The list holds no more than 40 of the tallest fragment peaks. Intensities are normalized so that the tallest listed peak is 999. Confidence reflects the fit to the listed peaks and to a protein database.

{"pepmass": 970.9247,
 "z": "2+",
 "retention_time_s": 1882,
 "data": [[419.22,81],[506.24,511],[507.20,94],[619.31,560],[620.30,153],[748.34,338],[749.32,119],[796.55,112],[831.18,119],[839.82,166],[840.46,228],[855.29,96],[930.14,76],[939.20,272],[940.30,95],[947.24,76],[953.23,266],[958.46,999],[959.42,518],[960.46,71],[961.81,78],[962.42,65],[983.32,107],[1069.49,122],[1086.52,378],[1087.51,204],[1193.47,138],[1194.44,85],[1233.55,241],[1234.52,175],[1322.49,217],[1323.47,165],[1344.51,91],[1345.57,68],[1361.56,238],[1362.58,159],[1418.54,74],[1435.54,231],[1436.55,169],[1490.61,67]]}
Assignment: MMSTEQM(+15.99)QPLELSEDR
ID confidence: 0.99
Theoretical neutral mass: 1939.8325 Da
Precursor error: +1.2 ppm
Matched intensity: 84%
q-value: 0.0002
Peak identities:
  958.46 y8
  619.31 y5
  959.42 y8 isotope
  506.24 y4
  1086.52 y9
  748.34 y6
  1233.55 y10
  1361.56 y11
  1435.54 b12
  1322.49 b11
  1087.51 y9 isotope
  1234.52 y10 isotope
  1436.55 b12 isotope
  839.82 y14 2+
  1323.47 b11 isotope
  1362.58 y11 isotope
  620.30 y5 isotope
  1193.47 b10
  1069.49 y9-NH3
  749.32 y6 isotope
  796.55 y13 2+
  983.32 b8
  855.29 b7
  507.20 y4 isotope
  1344.51 y11-NH3
  1194.44 b10 isotope
  419.22 y3
  961.81 prec-H2O 2+
  1418.54 b12-NH3
  1345.57 y11-NH3 isotope
  1490.61 y12

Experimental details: Sample conditions: run type: standard; material: synthetic tryptic peptide pool. Recorded with CID fragmentation (instrument: Orbitrap Fusion ETD). Fragment masses are of low resolution, good to about 0.5 m/z. The sample consists of synthetic peptides.